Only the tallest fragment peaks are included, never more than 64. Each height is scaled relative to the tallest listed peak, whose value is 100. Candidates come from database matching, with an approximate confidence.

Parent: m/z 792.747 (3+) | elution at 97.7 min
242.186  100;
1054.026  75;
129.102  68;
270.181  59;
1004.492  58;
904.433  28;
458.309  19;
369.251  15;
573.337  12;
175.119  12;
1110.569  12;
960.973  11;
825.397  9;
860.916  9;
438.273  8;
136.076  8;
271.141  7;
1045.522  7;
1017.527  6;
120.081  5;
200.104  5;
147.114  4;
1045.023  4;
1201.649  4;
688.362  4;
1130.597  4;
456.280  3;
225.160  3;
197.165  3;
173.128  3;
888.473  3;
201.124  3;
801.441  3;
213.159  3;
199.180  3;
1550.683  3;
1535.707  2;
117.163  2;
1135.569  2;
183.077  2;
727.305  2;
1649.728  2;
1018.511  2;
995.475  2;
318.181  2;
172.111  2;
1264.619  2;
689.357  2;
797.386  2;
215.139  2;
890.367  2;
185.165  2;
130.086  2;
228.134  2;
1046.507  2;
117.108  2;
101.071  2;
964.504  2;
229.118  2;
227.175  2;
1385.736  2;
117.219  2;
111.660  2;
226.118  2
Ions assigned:
175.12 y1 +R
458.31 y4 +ALV
573.34 y5 +D
688.36 y6 +D
801.44 y7 +L
964.50 y8 +Y
1135.57 y10 +GN
1264.62 y11 +E
825.40 y15++
860.92 y16++ +A
904.43 y17++ +S
960.97 y18++ +L
1004.49 y19++ +S
1054.03 y20++ +V
1110.57 y21++ +L
270.18 b2 +[Carbamidomethyl]-VL
369.25 b3 +V
456.28 b4 +S
995.48 b19++
1045.02 y20-H2O++
438.27 b4-H2O
129.10 a1
242.19 a2
173.13 int(SL-CO)
185.17 int(LV-CO)
201.12 int(SL)
213.16 int(LV)
229.12 int(LD)
136.08 imm Y
1045.52 y20-H2O++ isotope
Peptide call: [Carbamidomethyl]-VLVSLSAGGRDEGNYLDDALVR
How sure: very likely
Modifications: carbamidomethylation on the N-terminus; Molecular formula: C101H166N30O36; Monoisotopic mass: 2375.2081 Da; Backbone bonds with an ion: 16 of 21; Source protein: Annexin A4 (ANXA4, P09525); Protein positions: 151-172; Species: Homo sapiens; Observed mass: 2375.219 Da

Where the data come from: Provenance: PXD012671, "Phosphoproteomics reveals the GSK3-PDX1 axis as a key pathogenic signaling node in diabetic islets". Organisms in this study: Homo sapiens and Mus musculus. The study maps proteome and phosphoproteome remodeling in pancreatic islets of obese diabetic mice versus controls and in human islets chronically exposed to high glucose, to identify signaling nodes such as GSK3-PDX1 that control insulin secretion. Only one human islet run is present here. Sample conditions: material: pancreatic islets. Digestion protease: trypsin. Mass spectrometer: Q Exactive. Fragmentation method: HCD.